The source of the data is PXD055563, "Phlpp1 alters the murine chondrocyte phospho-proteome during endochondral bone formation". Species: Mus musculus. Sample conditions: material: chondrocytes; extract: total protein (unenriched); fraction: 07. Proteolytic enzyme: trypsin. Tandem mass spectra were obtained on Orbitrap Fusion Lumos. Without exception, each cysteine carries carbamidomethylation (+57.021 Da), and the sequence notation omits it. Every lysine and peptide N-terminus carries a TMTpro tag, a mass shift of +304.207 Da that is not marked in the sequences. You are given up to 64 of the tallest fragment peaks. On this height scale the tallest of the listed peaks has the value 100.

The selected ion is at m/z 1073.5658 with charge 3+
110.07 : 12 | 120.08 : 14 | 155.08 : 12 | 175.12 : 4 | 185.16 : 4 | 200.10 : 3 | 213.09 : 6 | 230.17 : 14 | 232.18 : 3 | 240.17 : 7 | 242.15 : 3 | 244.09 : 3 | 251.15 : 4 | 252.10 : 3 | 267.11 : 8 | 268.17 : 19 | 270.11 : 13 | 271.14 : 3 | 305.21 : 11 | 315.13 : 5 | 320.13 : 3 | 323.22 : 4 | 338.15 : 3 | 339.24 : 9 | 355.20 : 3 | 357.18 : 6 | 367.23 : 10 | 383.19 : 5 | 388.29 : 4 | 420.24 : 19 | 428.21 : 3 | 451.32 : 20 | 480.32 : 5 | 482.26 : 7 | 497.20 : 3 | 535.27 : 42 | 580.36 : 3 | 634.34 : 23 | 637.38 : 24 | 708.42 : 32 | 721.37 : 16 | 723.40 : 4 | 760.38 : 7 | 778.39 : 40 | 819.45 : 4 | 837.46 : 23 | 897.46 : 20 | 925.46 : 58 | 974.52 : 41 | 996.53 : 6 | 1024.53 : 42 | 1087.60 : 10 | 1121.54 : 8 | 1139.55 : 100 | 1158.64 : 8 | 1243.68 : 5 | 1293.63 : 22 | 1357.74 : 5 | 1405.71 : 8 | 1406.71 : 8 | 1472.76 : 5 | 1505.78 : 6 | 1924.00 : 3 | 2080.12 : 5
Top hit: DDVSGFVDPGLVLQDAQALHEAGEK [0.99]
Chemical formula: C129[13C]14H226N32[15N]4O47
Monoisotopic mass: 3217.6752 Da
Precursor error: +0.1 ppm
Intensity explained: 90%
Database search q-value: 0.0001
Source protein: Annexin A8 (Anxa8, O35640)
Position in protein: 168-192
Neutral mass: 3217.676 Da
Stretches of unproven order: P9-G10, L13-Q14, A16-Q17
Annotated peaks: 110.07 is immonium H, 120.08 is immonium F, 155.08 is internal-PG, 200.10 is internal-AQ, 213.09 is internal-DP, 242.15 is internal-LQ, 244.09 is internal-QD, 251.15 is internal-LH, 267.11 is internal-HE, 268.17 is internal-PGL, 270.11 is internal-DPG, 271.14 is internal-AQA, 305.21 is whole tag, 315.13 is internal-QDA, 320.13 is internal-HEA-H2O, 338.15 is internal-HEA, 357.18 is internal-LQD, 367.23 is internal-PGLV, 383.19 is internal-DPGL, 420.24 is b1+, 428.21 is internal-LQDA, 451.32 is y1+, 480.32 is internal-PGLVL, 535.27 is b2+, 580.36 is y2+, 634.34 is b3+, 637.38 is y3+, 708.42 is y4+, 721.37 is b4+, 760.38 is b5-H2O+, 778.39 is b5+, 819.45 is y5-H2O+, 837.46 is y5+, 897.46 is a6+, 925.46 is b6+, 974.52 is y6+, 996.53 is a7+, 1024.53 is b7+, 1087.60 is y7+, 1121.54 is b8-H2O+, 1139.55 is b8+, 1158.64 is y8+, 1293.63 is b10+, 1357.74 is y10+, 1406.71 is b11+, 1472.76 is y11+, 1505.78 is b12+, 2080.12 is y17+